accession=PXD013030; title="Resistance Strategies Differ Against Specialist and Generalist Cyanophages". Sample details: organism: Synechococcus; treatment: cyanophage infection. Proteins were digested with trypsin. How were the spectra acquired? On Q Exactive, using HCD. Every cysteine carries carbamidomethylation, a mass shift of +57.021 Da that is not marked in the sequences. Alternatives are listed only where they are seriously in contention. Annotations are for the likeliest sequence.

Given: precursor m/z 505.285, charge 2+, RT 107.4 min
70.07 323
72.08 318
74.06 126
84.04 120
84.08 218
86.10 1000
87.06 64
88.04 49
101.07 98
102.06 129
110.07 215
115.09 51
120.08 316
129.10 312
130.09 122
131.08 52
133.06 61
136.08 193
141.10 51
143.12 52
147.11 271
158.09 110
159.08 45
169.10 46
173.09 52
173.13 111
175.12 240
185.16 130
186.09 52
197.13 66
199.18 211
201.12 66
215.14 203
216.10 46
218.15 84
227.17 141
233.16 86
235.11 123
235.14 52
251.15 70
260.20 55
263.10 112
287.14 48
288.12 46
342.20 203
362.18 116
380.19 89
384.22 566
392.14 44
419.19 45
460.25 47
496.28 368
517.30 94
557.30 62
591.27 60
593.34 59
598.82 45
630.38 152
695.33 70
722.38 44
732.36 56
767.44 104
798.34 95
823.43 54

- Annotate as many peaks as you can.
    147.11 y1 +K
  260.20 y2 +L
  517.30 y4 +EQ
  630.38 y5 +L
  767.44 y6 +H
  384.22 y6^2+
  380.19 b3 +EIH
  129.10 y1-18
  130.09 y1-17
  362.18 b3-18
  732.36 b6-18
  102.06 a1
  215.14 a2
  496.28 prec-18^2+
  251.15 int(IH)
  84.04 imm. E-18
  84.08 imm. K-17
  86.10 imm. L/I
  101.07 imm. Q
  110.07 imm. H

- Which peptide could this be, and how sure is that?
  EIHLEQLK (confident, 99%)

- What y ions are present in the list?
  y1, y2, y4, y5 and y6.

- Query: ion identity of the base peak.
  m/z 86.10 is assigned as imm. L/I, that is, the immonium ion of leucine or isoleucine.